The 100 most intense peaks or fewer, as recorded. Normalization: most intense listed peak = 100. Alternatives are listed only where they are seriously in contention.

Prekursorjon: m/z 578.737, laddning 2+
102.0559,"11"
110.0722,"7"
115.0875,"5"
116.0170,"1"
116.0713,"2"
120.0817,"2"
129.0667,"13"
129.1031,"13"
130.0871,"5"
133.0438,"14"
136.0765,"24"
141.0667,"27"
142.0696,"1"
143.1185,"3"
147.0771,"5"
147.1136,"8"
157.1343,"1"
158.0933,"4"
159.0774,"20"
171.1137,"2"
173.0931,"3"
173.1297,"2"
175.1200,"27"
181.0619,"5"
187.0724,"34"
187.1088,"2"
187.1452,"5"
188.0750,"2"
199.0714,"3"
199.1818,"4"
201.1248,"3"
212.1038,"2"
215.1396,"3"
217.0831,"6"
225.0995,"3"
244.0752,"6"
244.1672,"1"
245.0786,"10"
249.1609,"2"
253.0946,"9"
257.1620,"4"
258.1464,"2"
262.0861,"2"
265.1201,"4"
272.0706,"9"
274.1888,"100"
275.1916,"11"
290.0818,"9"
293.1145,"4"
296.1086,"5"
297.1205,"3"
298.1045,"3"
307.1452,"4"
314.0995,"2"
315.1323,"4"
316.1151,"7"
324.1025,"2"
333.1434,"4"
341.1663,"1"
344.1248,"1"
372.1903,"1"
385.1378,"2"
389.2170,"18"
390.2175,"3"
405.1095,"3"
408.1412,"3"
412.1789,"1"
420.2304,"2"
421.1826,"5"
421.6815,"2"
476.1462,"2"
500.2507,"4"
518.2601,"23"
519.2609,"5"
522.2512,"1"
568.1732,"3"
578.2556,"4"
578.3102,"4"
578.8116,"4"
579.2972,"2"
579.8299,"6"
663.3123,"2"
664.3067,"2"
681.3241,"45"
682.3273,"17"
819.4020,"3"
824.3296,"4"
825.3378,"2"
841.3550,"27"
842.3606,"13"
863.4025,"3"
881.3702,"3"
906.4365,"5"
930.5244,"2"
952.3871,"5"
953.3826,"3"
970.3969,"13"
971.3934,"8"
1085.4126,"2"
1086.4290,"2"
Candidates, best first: {"ADQ(+0.98)C(+57.02)YEDVR": "confident, 99%"}
Modifications: deamidation on Q3 and carbamidomethylation on C4 | Formula: C46H69N13O20S | Calculated mass: 1155.4503 Da | Backbone bonds with an ion: 7 of 8 | Protein match: Coronin-1A (CORO1A, P31146) | Location: 21-29 | Species: Homo sapiens | Order not fixed by the main ion series: A1-D2
Ions assigned: y(2) at 274.19, y(5) at 681.32, b(2) at 187.07, y(6) at 841.36, y(1) at 175.12, imm. Y at 136.08, y(4) at 518.26, a(2) at 159.08, y(3) at 389.22, y(5) iso1 at 682.33, imm. C(cam) at 133.04, y(6) iso1 at 842.36, y(7) at 970.40, imm. E at 102.06, y(2) iso1 at 275.19, internal-DQ(+0.98) at 245.08, internal-Q(+0.98)C(+57.02) at 290.08, y(7) iso1 at 971.39, b(3) at 316.12, internal-DQ(+0.98)-CO at 217.08, y(4) iso1 at 519.26, y(7)-H2O at 952.39, internal-C(+57.02)Y-CO at 296.11, y(6)^2 at 421.18, y(1)-NH3 at 158.09, y(2)-NH3 at 257.16, y(6)-NH3 at 824.33, y(4)-H2O at 500.25, internal-YE at 293.11, internal-YE-CO at 265.12, internal-YED at 408.14, b(3)-H2O at 298.10, internal-DQ(+0.98)C(+57.02) at 405.11, y(7)-H2O iso1 at 953.38, y(3) iso1 at 390.22, internal-DQ(+0.98)C(+57.02)Y at 568.17, b(4) at 476.15, y(5)-H2O at 663.31, y(6)^2 iso1 at 421.68, b(2) iso1 at 188.08, internal-C(+57.02)Y at 324.10, y(6)-NH3 iso1 at 825.34, internal-Q(+0.98)C(+57.02)-CO at 262.09, y(3)-NH3 at 372.19, y(6)-H2O^2 at 412.18, y(5)^2 at 341.17

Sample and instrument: The sample analysed here came from Homo sapiens. Sample conditions: method: Q Exactive, LC-MS/MS. Digest: trypsin. Fragmented using HCD.